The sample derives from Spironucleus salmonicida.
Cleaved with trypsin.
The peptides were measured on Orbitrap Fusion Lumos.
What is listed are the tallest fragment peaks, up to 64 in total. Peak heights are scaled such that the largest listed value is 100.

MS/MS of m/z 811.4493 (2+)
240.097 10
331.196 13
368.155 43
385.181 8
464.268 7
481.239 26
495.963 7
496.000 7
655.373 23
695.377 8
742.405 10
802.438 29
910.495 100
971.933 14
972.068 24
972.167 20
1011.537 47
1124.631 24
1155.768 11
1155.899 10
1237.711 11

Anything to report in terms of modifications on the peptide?
Nope.

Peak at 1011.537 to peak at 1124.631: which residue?
A gap of 113.094 fits leucine or isoleucine (L/I), residue mass 113.084.

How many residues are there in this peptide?
Number of residues: 15.

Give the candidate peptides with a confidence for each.
QQQLLTPASPINPSK (0.99)

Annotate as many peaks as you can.
331.196 y3
655.373 y6
742.405 y7
910.495 y9
1011.537 y10
1124.631 y11
1237.711 y12
385.181 b3
240.097 b2-NH3
368.155 b3-NH3
481.239 b4-NH3
802.438 prec-H2O 2+

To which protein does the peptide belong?
Spc97 / Spc98 family protein (SS50377_17339, V6LEW3), residues 54 to 68.